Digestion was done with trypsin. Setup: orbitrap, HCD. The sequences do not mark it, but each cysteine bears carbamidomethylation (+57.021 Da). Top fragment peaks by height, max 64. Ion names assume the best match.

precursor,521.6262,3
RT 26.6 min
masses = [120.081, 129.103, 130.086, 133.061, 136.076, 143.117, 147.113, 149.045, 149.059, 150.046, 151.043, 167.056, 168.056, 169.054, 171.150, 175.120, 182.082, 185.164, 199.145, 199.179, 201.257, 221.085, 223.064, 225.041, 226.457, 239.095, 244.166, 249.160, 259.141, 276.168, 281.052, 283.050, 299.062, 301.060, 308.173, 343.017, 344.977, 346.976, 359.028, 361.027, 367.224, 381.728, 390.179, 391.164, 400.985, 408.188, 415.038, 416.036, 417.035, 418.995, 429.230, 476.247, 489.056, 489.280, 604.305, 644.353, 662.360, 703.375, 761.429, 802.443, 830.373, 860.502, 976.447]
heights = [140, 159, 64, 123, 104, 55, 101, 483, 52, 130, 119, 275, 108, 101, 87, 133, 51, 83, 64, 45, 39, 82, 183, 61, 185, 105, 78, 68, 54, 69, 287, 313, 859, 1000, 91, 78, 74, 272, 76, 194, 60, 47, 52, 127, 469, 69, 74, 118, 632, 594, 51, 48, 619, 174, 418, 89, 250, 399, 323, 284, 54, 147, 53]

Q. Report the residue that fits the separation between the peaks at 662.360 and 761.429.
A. The spacing comes out at 99.069. That corresponds to valine (V), residue mass 99.068.

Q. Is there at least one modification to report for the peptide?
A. No, none to report.

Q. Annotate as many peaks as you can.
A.
y1 +R 175.12
y2 +T 276.17
y4 +NV 489.28
y5 +D 604.31
y6 +V 703.38
y7 +V 802.44
b3 +LGH 308.17
b7 662.36
b8 +V 761.43
b9 +V 860.50
b13++ 644.35
y2-NH3 259.14
a2 143.12

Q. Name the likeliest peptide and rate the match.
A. LGHPGTVVVVDNVTR, 99%